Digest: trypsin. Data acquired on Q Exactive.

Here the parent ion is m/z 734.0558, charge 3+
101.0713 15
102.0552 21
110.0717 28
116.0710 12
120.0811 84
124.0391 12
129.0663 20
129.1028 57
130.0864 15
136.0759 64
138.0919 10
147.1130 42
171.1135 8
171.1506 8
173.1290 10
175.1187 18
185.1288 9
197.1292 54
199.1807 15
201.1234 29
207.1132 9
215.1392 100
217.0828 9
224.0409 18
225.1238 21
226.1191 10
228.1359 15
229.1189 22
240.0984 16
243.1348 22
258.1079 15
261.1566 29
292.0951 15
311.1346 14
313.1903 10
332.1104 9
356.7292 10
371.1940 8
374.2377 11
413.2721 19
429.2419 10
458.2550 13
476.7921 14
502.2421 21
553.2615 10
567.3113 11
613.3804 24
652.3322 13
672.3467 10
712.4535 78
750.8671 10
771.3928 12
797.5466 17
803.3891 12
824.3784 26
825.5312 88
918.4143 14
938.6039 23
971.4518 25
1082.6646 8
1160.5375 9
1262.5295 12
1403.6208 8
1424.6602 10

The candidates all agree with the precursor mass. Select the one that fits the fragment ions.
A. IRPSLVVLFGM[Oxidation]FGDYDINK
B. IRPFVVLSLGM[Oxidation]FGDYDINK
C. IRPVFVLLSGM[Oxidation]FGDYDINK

Answer: C
In terms of matched b and y ions, the counts are 7 for A, 12 for B and 14 for C.

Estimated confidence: firm
Assigned peaks:
ion	m/z
b7	825.5312
imm. F	120.0811
b6	712.4535
imm. Y	136.0759
y1-18	129.1028
int. PV	197.1292
y1	147.1130
int. LS	201.1234
y2	261.1566
y7	824.3784
y8	971.4518
b5	613.3804
b8	938.6039
int. DI	229.1189
b7^2	413.2721
b3-18^2	175.1187
y1-17	130.0864
int. IN	228.1359
int. SGM[Oxidation]	292.0951
y5	652.3322
y11	1262.5295
y3	374.2377
int. LS-28	173.1290
b6^2	356.7292
b10	1082.6646